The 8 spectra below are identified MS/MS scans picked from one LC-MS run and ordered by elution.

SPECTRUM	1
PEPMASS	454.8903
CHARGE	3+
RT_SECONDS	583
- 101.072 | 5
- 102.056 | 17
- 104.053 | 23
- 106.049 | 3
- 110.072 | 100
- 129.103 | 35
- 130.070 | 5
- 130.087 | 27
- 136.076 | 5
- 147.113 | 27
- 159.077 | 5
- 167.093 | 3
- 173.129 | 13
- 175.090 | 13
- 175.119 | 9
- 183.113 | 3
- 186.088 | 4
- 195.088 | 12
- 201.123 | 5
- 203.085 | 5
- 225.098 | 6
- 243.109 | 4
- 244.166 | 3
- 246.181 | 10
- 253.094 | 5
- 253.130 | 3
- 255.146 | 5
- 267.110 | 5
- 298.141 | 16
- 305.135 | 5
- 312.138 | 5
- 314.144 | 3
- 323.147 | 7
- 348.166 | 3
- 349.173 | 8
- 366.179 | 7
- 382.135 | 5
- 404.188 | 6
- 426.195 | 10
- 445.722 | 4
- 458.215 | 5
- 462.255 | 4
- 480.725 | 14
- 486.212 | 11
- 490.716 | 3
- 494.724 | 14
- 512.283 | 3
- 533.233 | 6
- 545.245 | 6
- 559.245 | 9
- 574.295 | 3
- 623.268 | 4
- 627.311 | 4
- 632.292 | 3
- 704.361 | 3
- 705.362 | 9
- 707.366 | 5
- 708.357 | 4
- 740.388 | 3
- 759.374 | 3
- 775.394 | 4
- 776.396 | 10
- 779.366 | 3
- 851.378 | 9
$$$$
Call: HGQYHLDHEVK
Match confidence: secure, 99%
Runners-up: none
Peak identities:
| m/z | ion |
|---|---|
| 147.113 | y1 +K |
| 246.181 | y2 +V |
| 512.283 | y4 +HE |
| 627.311 | y5 +D |
| 740.388 | y6 +L |
| 195.088 | b2 +HG |
| 323.147 | b3 +Q |
| 486.212 | b4 +Y |
| 623.268 | b5 +H |
| 312.138 | b5++ |
| 851.378 | b7 +LD |
| 426.195 | b7++ |
| 494.724 | b8++ +H |
| 559.245 | b9++ +E |
| 129.103 | y1-H2O |
| 130.087 | y1-NH3 |
| 305.135 | b3-H2O |
| 167.093 | a2 |
| 458.215 | a4 |
| 186.088 | internal GQ |
| 225.098 | internal DH-CO |
| 253.094 | internal DH |
| 267.110 | internal HE |
| 366.179 | internal HLD |
| 382.135 | internal DHE |
| 101.072 | immonium Q |
| 102.056 | immonium E |
| 110.072 | immonium H |
| 136.076 | immonium Y |
Looks chimeric with: MANQISDK, charge 2, m/z 453.72; its peaks: b2 203.085, y3 349.173, y4 462.255, y6 704.361, y7 775.394

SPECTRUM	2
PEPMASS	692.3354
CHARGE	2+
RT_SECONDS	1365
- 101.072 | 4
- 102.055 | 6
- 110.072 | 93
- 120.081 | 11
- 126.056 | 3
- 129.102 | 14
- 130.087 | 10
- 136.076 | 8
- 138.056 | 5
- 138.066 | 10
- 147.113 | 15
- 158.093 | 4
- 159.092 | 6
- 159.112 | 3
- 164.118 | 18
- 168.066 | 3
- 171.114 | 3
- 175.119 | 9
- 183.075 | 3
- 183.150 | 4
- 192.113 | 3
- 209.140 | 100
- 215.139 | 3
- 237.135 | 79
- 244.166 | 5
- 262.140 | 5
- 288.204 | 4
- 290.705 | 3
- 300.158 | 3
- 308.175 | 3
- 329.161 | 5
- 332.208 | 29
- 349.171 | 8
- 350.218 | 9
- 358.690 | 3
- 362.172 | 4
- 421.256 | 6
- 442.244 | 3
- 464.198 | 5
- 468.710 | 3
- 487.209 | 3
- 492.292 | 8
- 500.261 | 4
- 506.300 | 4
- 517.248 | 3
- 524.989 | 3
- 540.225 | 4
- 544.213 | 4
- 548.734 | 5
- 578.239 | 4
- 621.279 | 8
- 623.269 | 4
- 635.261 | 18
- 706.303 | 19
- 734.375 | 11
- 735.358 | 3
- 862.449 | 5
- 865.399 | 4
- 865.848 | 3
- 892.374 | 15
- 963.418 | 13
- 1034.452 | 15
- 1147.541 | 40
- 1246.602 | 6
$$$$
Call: HVIAAWAGNDSDK
Match confidence: secure, 99%
Runners-up: none
Peak identities:
| m/z | ion |
|---|---|
| 147.113 | y1 +K |
| 262.140 | y2 +D |
| 349.171 | y3 +S |
| 464.198 | y4 +D |
| 578.239 | y5 +N |
| 635.261 | y6 +G |
| 706.303 | y7 +A |
| 892.374 | y8 +W |
| 963.418 | y9 +A |
| 1034.452 | y10 +A |
| 1147.541 | y11 +I |
| 1246.602 | y12 +V |
| 237.135 | b2 +HV |
| 350.218 | b3 +I |
| 421.256 | b4 +A |
| 492.292 | b5 +A |
| 129.102 | y1-H2O |
| 130.087 | y1-NH3 |
| 332.208 | b3-H2O |
| 209.140 | a2 |
| 329.161 | internal AAW |
| 442.244 | internal IAAW |
| 110.072 | immonium H |
| 159.092 | immonium W |

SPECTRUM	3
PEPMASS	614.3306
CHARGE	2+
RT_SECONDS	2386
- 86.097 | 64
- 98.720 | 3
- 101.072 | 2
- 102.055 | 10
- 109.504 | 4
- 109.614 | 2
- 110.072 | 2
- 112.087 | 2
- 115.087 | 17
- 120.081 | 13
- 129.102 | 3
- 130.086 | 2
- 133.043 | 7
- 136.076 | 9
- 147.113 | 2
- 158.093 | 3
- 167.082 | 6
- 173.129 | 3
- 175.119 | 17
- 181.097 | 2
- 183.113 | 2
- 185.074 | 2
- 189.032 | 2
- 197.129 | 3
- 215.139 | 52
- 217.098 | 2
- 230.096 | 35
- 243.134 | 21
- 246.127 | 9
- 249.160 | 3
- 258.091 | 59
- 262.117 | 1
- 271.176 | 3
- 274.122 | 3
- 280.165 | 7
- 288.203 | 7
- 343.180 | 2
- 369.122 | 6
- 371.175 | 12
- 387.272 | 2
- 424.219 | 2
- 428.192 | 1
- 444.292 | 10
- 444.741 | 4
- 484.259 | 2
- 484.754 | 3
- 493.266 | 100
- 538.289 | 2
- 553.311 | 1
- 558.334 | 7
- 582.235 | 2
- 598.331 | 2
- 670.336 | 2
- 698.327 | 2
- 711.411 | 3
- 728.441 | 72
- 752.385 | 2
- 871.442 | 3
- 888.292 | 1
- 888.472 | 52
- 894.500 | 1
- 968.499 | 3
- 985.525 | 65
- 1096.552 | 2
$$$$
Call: LEPC[+57.0215]LGNGVLR
Match confidence: secure, 99%
Runners-up: none
Peak identities:
| m/z | ion |
|---|---|
| 175.119 | y1 +R |
| 288.203 | y2 +L |
| 387.272 | y3 +V |
| 444.292 | y4 +G |
| 558.334 | y5 +N |
| 728.441 | y7 +LG |
| 888.472 | y8 +C[+57.0215] |
| 444.741 | y8++ |
| 985.525 | y9 +P |
| 493.266 | y9++ |
| 243.134 | b2 +LE |
| 158.093 | y1-NH3 |
| 271.176 | y2-NH3 |
| 598.331 | y6-NH3 |
| 711.411 | y7-NH3 |
| 871.442 | y8-NH3 |
| 968.499 | y9-NH3 |
| 484.754 | y9-NH3++ |
| 1096.552 | y10-H2O |
| 215.139 | a2 |
| 230.096 | internal PC[+57.0215]-CO |
| 246.127 | internal C[+57.0215]L-CO |
| 258.091 | internal PC[+57.0215] |
| 274.122 | internal C[+57.0215]L |
| 371.175 | internal PC[+57.0215]L |
| 86.097 | immonium L/I |
| 102.055 | immonium E |
| 112.087 | immonium R-NH3 |
| 133.043 | immonium C(cam) |

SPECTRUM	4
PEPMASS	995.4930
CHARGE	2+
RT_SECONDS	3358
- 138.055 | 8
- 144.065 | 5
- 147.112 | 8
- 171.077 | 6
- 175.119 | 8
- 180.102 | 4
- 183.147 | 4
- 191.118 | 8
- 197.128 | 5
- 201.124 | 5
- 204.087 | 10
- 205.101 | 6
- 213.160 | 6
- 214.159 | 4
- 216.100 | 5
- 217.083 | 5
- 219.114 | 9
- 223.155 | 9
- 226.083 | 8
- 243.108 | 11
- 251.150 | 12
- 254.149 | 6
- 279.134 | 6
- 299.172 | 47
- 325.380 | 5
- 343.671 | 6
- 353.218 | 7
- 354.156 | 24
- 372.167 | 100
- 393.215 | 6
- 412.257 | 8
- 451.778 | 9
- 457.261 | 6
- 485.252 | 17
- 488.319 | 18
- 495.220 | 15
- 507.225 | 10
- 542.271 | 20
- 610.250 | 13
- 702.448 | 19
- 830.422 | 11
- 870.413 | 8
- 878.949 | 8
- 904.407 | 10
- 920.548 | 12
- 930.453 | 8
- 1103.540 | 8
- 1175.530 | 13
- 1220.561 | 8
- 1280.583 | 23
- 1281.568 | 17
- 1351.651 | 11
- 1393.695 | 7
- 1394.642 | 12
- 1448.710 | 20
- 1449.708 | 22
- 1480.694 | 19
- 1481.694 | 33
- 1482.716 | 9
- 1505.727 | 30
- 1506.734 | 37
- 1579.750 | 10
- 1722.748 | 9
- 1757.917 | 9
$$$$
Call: AYHIGPPLAAESYLNMDK
Match confidence: probable, 90%
Runners-up: none
Peak identities:
| m/z | ion |
|---|---|
| 147.112 | y1 +K |
| 507.225 | y4 +NMD |
| 870.413 | y7 +SYL |
| 1351.651 | y12 |
| 1448.710 | y13 +P |
| 1505.727 | y14 +G |
| 372.167 | b3 +AYH |
| 485.252 | b4 +I |
| 542.271 | b5 +G |
| 354.156 | b3-H2O |
| 353.218 | internal PLAA |
| 1449.708 | y13 isotope |
| 1506.734 | y14 isotope |

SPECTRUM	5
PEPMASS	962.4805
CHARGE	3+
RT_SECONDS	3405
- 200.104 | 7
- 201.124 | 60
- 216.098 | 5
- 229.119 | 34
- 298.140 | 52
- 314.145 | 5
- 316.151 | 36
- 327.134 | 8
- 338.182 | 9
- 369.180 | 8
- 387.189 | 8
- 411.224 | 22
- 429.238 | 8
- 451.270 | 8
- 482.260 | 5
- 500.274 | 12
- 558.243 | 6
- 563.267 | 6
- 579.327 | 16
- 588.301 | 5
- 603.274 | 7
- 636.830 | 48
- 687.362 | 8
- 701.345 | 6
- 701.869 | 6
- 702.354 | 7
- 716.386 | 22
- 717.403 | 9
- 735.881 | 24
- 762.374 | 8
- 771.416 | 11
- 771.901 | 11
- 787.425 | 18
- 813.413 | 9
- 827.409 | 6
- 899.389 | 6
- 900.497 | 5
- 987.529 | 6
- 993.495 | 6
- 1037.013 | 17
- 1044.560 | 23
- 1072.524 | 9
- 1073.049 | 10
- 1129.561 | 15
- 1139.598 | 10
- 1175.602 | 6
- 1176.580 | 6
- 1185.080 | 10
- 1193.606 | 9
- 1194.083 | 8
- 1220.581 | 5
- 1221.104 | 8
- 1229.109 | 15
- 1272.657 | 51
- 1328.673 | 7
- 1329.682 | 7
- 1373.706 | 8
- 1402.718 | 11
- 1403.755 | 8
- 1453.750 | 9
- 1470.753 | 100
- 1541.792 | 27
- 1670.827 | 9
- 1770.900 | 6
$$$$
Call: DLSLAQNASTNTQAPTPMGSLAHQIYR
Match confidence: secure, 99%
Runners-up: none
Peak identities:
| m/z | ion |
|---|---|
| 338.182 | y2 +YR |
| 451.270 | y3 +I |
| 579.327 | y4 +Q |
| 716.386 | y5 +H |
| 787.425 | y6 +A |
| 900.497 | y7 +L |
| 987.529 | y8 +S |
| 1044.560 | y9 +G |
| 1175.602 | y10 +M |
| 588.301 | y10++ |
| 1272.657 | y11 +P |
| 636.830 | y11++ |
| 1373.706 | y12 +T |
| 687.362 | y12++ |
| 1470.753 | y13 +P |
| 735.881 | y13++ |
| 1541.792 | y14 +A |
| 1770.900 | y16 +TQ |
| 993.495 | y18++ +TN |
| 1037.013 | y19++ +S |
| 1072.524 | y20++ +A |
| 1129.561 | y21++ +N |
| 1229.109 | y23++ +AQ |
| 229.119 | b2 +DL |
| 316.151 | b3 +S |
| 429.238 | b4 +L |
| 500.274 | b5 +A |
| 813.413 | b8 +QNA |
| 1185.080 | y22-NH3++ |
| 1220.581 | y23-NH3++ |
| 298.140 | b3-H2O |
| 411.224 | b4-H2O |
| 482.260 | b5-H2O |
| 201.124 | a2 |
| 200.104 | internal AQ |
| 216.098 | internal TN |
| 314.145 | internal AQN |

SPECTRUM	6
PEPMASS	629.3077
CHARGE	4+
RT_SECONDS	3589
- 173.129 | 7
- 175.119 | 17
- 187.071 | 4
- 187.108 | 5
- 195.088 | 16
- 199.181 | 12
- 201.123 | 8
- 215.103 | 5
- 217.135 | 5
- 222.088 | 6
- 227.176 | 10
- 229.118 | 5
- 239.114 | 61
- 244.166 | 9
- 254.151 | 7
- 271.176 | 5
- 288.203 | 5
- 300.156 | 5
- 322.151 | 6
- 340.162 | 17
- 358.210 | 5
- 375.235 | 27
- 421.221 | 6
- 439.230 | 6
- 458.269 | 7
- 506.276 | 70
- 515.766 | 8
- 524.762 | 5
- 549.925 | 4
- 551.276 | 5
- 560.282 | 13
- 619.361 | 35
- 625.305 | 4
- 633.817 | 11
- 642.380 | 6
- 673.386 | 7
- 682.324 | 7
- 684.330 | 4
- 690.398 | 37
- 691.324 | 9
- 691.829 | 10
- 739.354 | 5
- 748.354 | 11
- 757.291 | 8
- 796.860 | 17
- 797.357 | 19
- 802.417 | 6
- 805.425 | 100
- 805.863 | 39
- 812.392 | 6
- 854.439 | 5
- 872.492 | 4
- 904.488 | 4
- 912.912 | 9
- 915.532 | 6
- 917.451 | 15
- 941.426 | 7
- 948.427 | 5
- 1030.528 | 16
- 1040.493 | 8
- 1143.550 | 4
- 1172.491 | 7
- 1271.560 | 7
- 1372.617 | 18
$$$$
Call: THTVTSGVAHGAFDNDVDALMSLR
Match confidence: secure, 99%
Runners-up: none
Peak identities:
| m/z | ion |
|---|---|
| 175.119 | y1 +R |
| 288.203 | y2 +L |
| 375.235 | y3 +S |
| 506.276 | y4 +M |
| 619.361 | y5 +L |
| 690.398 | y6 +A |
| 805.425 | y7 +D |
| 904.488 | y8 +V |
| 239.114 | b2 +TH |
| 340.162 | b3 +T |
| 439.230 | b4 +V |
| 684.330 | b7 +TSG |
| 854.439 | b9 +VA |
| 524.762 | b11++ +HG |
| 560.282 | b12++ +A |
| 633.817 | b13++ +F |
| 691.324 | b14++ +D |
| 748.354 | b15++ +N |
| 805.863 | b16++ +D |
| 912.912 | b18++ +VD |
| 948.427 | b19++ +A |
| 271.176 | y2-NH3 |
| 358.210 | y3-NH3 |
| 322.151 | b3-H2O |
| 421.221 | b4-H2O |
| 551.276 | b12-H2O++ |
| 682.324 | b14-H2O++ |
| 796.860 | b16-H2O++ |
| 797.357 | b16-NH3++ |
| 173.129 | internal TV-CO |
| 187.071 | internal DA |
| 187.108 | internal DV-CO |
| 195.088 | internal HG |
| 201.123 | internal TV |
| 215.103 | internal DV |
| 300.156 | internal DAL |
| 691.829 | b14++ isotope |

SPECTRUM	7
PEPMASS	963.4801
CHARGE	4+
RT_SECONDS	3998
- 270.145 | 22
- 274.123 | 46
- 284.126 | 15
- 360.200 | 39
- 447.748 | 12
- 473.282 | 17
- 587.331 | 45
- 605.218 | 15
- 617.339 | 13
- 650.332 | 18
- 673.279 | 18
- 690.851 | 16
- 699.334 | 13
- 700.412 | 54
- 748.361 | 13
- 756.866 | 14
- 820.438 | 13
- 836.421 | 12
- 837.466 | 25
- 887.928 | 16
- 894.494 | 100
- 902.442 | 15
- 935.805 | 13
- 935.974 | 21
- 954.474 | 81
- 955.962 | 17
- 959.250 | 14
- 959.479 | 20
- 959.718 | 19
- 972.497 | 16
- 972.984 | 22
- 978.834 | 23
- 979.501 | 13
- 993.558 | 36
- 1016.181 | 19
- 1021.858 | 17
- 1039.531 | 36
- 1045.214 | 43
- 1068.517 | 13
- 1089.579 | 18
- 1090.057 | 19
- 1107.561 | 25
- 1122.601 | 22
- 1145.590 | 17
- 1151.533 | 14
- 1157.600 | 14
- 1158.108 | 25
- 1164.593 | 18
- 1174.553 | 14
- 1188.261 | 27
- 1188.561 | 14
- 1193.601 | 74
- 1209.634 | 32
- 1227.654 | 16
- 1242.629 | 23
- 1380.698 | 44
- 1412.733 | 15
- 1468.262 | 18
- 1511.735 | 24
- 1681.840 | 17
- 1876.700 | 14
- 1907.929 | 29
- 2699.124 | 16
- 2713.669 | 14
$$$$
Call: LC[+57.0215]SGNWAQIEAHGLHVGLPEGLMGNSEVGHLNIGAGR
Match confidence: secure, 99%
Runners-up: none
Peak identities:
| m/z | ion |
|---|---|
| 360.200 | y4 |
| 473.282 | y5 +I |
| 587.331 | y6 +N |
| 700.412 | y7 +L |
| 837.466 | y8 +H |
| 894.494 | y9 +G |
| 447.748 | y9++ |
| 993.558 | y10 +V |
| 1122.601 | y11 +E |
| 1209.634 | y12 +S |
| 1380.698 | y14 +GN |
| 690.851 | y14++ |
| 1511.735 | y15 +M |
| 1681.840 | y17 +GL |
| 1907.929 | y19 +PE |
| 954.474 | y19++ |
| 1039.531 | y21++ +GL |
| 1157.600 | y23++ +HV |
| 1242.629 | y25++ +GL |
| 978.834 | y29+++ |
| 1045.214 | y31+++ +AQ |
| 274.123 | b2 +LC[+57.0215] |
| 972.497 | b18++ |
| 1164.593 | b33+++ |
| 820.438 | y8-NH3 |
| 284.126 | internal PEG |
| 1158.108 | y23++ isotope |

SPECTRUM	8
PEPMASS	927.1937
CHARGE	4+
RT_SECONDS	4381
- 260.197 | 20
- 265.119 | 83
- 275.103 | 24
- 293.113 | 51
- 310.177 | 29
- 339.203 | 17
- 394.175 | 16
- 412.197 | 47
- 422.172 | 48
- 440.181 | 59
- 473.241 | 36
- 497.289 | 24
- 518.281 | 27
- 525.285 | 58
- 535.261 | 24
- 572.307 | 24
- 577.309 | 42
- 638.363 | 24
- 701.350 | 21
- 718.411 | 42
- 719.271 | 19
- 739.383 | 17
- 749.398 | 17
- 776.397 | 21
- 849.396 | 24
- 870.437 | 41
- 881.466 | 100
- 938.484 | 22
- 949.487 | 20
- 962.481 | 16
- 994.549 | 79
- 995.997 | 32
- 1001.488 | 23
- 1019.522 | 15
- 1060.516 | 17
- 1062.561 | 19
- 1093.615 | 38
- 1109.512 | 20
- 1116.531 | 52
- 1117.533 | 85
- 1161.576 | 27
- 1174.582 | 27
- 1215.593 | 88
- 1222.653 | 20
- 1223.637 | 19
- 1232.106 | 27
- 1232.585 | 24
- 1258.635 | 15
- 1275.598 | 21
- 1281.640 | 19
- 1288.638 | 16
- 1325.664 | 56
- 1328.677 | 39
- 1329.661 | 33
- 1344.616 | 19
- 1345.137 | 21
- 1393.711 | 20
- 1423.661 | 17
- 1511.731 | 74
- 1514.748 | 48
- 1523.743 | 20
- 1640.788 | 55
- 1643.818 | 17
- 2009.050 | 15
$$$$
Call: EYFLANTYQNDINEDNPLGTHGHLAMAVGELMK
Match confidence: probable, 90%
Runners-up: none
Peak identities:
| m/z | ion |
|---|---|
| 577.309 | y5 |
| 949.487 | y9 |
| 1062.561 | y10 +L |
| 1393.711 | y13 +HGH |
| 776.397 | y15++ +GT |
| 881.466 | y17++ +PL |
| 938.484 | y18++ +N |
| 995.997 | y19++ +D |
| 1060.516 | y20++ +E |
| 1117.533 | y21++ +N |
| 1288.638 | y24++ +NDI |
| 293.113 | b2 +EY |
| 440.181 | b3 +F |
| 739.383 | y14-NH3++ |
| 275.103 | b2-H2O |
| 422.172 | b3-H2O |
| 535.261 | b4-H2O |
| 265.119 | a2 |

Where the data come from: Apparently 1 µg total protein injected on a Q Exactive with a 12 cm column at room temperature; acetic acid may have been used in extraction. Proteins were subjected to digestion with trypsin. Note that fragmentation was by HCD.